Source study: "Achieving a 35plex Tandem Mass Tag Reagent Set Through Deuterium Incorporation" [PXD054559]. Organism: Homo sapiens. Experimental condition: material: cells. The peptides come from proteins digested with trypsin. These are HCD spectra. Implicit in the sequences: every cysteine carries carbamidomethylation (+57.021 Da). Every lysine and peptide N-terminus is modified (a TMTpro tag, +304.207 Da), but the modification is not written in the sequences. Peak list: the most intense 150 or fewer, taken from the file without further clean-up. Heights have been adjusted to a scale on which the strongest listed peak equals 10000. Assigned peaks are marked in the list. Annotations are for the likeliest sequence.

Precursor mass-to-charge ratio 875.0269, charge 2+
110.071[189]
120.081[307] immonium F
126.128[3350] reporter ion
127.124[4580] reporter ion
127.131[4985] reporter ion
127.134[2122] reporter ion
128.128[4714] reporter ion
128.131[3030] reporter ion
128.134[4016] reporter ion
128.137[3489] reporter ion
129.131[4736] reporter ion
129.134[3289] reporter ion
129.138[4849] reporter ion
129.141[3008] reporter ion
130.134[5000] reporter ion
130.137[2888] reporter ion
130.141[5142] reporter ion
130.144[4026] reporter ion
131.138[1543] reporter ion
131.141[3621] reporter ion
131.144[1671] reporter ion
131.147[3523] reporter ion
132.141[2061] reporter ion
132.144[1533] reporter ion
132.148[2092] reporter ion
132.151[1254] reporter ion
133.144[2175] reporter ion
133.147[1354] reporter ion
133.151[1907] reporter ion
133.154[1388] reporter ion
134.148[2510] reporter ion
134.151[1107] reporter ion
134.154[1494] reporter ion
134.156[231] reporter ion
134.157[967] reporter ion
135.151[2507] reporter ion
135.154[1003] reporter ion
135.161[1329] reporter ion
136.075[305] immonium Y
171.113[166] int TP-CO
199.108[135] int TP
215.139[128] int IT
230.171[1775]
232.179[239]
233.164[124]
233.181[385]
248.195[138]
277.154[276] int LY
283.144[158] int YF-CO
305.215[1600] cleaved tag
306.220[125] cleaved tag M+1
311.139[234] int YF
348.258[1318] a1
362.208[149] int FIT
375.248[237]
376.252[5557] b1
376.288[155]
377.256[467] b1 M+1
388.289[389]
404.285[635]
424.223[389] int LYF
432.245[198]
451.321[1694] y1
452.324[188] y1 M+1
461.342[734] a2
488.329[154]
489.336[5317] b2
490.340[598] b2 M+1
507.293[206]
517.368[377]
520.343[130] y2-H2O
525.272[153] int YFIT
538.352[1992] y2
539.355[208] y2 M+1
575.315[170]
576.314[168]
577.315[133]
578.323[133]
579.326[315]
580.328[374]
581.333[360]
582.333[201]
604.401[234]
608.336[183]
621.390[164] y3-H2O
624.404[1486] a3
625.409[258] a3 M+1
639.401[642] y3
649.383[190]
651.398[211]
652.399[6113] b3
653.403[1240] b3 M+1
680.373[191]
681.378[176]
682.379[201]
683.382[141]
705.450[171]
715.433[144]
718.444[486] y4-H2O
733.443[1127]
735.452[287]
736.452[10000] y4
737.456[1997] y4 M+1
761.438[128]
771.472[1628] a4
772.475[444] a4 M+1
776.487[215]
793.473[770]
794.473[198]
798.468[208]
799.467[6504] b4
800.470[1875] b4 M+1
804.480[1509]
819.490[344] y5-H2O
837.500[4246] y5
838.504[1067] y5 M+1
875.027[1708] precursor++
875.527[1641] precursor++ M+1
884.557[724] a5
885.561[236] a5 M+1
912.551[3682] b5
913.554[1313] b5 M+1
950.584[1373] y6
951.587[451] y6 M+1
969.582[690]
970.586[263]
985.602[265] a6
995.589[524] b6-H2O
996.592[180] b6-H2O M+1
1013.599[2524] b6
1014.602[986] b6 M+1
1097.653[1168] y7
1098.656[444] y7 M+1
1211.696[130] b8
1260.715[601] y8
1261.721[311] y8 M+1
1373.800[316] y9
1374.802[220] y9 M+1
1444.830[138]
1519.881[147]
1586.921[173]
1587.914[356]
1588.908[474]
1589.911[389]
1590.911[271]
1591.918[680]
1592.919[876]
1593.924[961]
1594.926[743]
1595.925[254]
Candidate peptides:
* ALYFITPTSK, almost certain, 99%
Species: Homo sapiens | Measured neutral mass: 1748.039 Da | Order taken from the database: none